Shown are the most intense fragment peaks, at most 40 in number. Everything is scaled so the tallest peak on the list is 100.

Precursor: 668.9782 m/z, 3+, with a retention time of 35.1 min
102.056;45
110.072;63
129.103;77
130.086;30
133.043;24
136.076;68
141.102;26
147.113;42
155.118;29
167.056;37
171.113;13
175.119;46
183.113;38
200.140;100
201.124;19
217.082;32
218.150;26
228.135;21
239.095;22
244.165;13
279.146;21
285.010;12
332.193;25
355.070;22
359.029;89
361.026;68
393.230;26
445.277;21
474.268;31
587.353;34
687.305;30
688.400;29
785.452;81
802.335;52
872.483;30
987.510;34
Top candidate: DERGSAADSEDSPTIEAVR
How sure: 0.99
PTMs: none
Formula: C79H129N25O36
Monoisotopic mass: 2003.9032 Da
Precursor mass error: +4.8 ppm
Explained intensity: 34%
Bonds covered: 9 of 18
Source protein: Delta-aminolevulinic acid dehydratase (ALAD, A0A9L0RDT1)
Observed mass: 2003.913 Da
Peak identities:
102.056: imm E
175.119: y1
217.082: a2
393.230: y7^2
474.268: y4
587.353: y5
687.305: b7
688.400: y6
785.452: y7
802.335: b8
872.483: y8
987.510: y9

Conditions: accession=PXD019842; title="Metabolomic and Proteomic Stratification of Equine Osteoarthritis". organism=Equus caballus. Sample details: material: synovial fluid; extract: ProteoMiner depleted. The protease here was trypsin. What were the spectra measured on? Q Exactive.